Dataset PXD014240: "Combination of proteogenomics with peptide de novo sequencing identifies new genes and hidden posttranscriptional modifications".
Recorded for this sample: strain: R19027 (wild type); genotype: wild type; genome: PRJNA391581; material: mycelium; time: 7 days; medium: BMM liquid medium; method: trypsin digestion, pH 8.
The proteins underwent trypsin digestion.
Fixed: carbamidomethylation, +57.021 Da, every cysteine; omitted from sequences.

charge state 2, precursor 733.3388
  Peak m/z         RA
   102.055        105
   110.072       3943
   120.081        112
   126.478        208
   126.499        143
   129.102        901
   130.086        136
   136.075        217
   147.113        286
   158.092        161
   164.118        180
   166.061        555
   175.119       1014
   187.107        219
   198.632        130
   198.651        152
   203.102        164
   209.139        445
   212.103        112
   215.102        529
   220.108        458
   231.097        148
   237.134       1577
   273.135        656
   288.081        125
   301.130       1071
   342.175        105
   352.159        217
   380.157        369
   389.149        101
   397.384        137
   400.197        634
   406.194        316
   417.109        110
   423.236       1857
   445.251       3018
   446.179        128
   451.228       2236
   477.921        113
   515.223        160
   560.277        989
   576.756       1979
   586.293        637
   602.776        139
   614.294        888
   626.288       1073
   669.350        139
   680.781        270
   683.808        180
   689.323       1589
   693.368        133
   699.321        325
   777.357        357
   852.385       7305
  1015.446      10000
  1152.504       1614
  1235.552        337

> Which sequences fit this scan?
VDVHYYEDGNVR
Est. probability: 99%
Close rivals: none

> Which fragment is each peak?
imm E = 102.055 | imm H = 110.072 | imm Y = 136.075 | y(1)-17 = 158.092 | y(1) = 175.119 | a(2) = 187.107 | internal VH-28 = 209.139 | b(2) = 215.102 | internal VH = 237.134 | internal HY-28 = 273.135 | internal HY = 301.130 | internal DVH = 352.159 | internal VHY = 400.197 | a(4) = 423.236 | y(4) = 445.251 | b(4) = 451.228 | internal DVHY = 515.223 | y(5) = 560.277 | y(9)^2+ = 576.756 | b(5) = 614.294 | y(10)^2+ = 626.288 | y(11)^2+ = 683.808 | y(6) = 689.323 | b(6) = 777.357 | y(7) = 852.385 | y(8) = 1015.446 | y(9) = 1152.504